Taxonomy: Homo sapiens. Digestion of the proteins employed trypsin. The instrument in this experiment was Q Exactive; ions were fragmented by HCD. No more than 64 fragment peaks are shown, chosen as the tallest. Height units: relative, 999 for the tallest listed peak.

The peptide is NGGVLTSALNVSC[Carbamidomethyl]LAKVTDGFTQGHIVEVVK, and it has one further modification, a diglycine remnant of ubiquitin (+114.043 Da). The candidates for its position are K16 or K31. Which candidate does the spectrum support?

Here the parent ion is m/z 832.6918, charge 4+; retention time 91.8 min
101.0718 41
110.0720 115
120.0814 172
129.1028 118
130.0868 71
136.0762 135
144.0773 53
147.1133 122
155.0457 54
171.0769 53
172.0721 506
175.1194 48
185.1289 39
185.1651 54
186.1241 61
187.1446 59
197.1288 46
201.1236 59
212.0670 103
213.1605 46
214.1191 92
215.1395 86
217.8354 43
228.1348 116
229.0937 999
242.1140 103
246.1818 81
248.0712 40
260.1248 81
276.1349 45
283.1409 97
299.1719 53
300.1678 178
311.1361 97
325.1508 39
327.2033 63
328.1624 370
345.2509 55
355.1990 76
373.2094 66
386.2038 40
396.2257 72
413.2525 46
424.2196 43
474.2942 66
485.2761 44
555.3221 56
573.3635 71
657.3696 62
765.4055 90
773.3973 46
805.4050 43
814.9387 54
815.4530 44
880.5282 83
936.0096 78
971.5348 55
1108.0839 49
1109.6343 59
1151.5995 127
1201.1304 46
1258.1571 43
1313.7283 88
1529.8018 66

Supporting ion data: y1 at 147.1133, y14(2+) at 765.4055 and y12 at 1313.7283. Fit: K16, not K31. The site of modification is K16; the peptide is NGGVLTSALNVSC[Carbamidomethyl]LAK[GG]VTDGFTQGHIVEVVK.

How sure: high, 99%
Ions assigned: y1 (147.1133); y2 (246.1818); y3 (345.2509); y4 (474.2942); y5 (573.3635); y8 (880.5282); y10 (1109.6343); y10(2+) (555.3221); y12 (1313.7283); y12(2+) (657.3696); y14 (1529.8018); y14(2+) (765.4055); y15(2+) (814.9387); y16(2+) (936.0096); y17(2+) (971.5348); y19(2+) (1108.0839); y20(2+) (1151.5995); y21(2+) (1201.1304); y22(2+) (1258.1571); b2 (172.0721); b3 (229.0937); b4 (328.1624); y1-H2O (129.1028); y1-NH3 (130.0868); b2-NH3 (155.0457); b3-NH3 (212.0670); b4-NH3 (311.1361); b5-NH3 (424.2196); a2 (144.0773); a4 (300.1678); int AL (185.1289); int VL-CO (185.1651); int NV-CO (186.1241); int LT-CO (187.1446); int LT-H2O (197.1288); int VT (201.1236); int VL (213.1605); int NV (214.1191); int LT (215.1395); int LN (228.1348); int TSA-H2O (242.1140); int SC[Carbamidomethyl] (248.0712); int TSA (260.1248); int ALN (299.1719); int LNV (327.2033); int LTSA (373.2094); int SALN (386.2038); int AK[GG]V (413.2525); immonium Q (101.0718); immonium H (110.0720); immonium F (120.0814)